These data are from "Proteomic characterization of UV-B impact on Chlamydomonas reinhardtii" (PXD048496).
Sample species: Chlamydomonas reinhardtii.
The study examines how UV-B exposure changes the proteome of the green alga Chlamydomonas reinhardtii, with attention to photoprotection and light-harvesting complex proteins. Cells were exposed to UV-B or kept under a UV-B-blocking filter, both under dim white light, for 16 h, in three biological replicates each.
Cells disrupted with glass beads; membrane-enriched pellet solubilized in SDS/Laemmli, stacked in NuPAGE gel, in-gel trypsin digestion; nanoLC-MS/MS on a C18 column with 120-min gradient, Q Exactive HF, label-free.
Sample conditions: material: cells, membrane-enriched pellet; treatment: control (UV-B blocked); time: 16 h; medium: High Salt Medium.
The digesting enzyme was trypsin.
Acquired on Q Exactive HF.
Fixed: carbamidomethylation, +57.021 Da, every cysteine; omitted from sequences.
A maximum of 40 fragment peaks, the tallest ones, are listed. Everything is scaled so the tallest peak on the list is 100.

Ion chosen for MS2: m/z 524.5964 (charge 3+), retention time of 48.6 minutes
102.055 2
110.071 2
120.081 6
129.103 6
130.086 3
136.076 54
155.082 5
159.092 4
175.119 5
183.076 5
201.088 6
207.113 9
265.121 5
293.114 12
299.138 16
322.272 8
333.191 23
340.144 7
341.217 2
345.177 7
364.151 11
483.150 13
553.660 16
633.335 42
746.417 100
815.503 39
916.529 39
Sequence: EAYYEAVLGKDWK, 0.99
Monoisotopic mass: 1570.7668 Da
Mass error: +0.4 ppm
Share of listed intensity explained: 69%
Neutral mass: 1570.767 Da
Fragment ions: 333.191 [y2]; 633.335 [y5]; 746.417 [y6]; 916.529 [y8]; 201.088 [b2]; 364.151 [b3]; 129.103 [y1-H2O]; 130.086 [y1-NH3]; 183.076 [b2-H2O]; 102.055 [a1]; 293.114 [int(YE)]; 341.217 [int(AVLG)]; 136.076 [imm Y]; 159.092 [imm W]